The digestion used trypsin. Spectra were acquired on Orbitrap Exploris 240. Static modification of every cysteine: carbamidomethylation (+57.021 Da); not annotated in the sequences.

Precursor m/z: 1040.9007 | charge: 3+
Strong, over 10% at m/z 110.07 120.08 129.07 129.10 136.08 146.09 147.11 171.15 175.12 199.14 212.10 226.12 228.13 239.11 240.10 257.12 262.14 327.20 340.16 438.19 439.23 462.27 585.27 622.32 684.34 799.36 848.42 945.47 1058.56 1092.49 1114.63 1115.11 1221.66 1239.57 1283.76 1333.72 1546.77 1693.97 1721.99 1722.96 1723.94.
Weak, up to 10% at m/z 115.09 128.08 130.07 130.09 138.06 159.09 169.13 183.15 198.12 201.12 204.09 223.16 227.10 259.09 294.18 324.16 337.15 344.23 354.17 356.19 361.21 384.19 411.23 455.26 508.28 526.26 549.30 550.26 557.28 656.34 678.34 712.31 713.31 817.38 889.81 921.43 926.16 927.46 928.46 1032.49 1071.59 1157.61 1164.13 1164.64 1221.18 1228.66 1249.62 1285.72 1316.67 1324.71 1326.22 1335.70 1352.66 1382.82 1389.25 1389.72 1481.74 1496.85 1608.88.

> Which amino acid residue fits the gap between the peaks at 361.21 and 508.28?
Peak-to-peak difference 147.07; matches phenylalanine (F), residue mass 147.07.

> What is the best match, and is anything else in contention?
VVQQPQNVSTFINRPALGILPPENFVDK
Match probability: 99%
Could also be: -

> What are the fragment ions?
imm. F (120.08), y1-18 (129.10), y1-17 (130.09), y1 (147.11), a2 (171.15), b2 (199.14), y2 (262.14), int(PPE) (324.16), b3 (327.20), int(PQN) (340.16), int(VQQ) (356.19), y3 (361.21), int(PQNV) (439.23), b4 (455.26), y4 (508.28), int(PQNVS) (526.26), int(PPENF) (585.27), y5 (622.32), int(PPENFV) (684.34), y7 (848.42), y8-18 (927.46), y8 (945.47), y9 (1058.56), y20(2+) (1114.63), y21(2+) (1164.13), y21(2+) iso1 (1164.64), y22(2+) (1221.18), y11 (1228.66), b12-17 (1324.71), y24(2+) (1333.72), y25-17(2+) (1389.25)

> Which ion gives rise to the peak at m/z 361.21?
For m/z 361.21, the assignment is y3: the last 3 residues (VDK), charge 1+.

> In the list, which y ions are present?
y1, y2, y3, y4, y5, y7, y8, y9, y11, y20, y21, y22 and y24.

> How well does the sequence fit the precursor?
Error +1.1 ppm vs. calculated m/z 1040.8995.

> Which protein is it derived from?
4-aminobutyrate aminotransferase, mitochondrial (ABAT, A0A5F9DN53), residues 115 to 142.